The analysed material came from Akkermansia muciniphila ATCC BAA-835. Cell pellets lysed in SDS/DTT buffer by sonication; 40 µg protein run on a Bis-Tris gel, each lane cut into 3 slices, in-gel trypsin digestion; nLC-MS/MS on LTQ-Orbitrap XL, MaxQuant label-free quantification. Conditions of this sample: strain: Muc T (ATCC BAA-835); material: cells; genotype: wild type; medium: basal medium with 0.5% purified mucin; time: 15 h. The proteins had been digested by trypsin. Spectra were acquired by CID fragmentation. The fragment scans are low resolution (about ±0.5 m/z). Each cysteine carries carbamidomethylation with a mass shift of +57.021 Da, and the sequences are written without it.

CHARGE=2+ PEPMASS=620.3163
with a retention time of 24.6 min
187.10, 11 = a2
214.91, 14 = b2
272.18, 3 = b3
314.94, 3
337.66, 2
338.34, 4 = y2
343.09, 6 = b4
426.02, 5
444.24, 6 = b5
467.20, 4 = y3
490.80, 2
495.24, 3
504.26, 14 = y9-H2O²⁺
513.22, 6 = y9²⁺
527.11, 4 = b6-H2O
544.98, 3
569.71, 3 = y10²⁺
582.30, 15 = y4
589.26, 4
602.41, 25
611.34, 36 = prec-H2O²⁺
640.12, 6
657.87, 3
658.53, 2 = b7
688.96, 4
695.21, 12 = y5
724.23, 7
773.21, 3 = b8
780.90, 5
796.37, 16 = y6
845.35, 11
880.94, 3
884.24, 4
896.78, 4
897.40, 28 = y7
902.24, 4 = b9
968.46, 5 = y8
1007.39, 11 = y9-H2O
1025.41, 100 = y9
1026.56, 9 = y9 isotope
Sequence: TIGATTLDEYR, 0.99
Molecular formula: C53H86N14O20 | Precursor error: +3.0 ppm | Intensity explained: 77% | Bond coverage: 9 of 10 | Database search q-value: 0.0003 | Protein match: Chaperone protein ClpB (clpB, B2UQD4) | Protein's organism: Akkermansia muciniphila | Observed mass: 1238.618 Da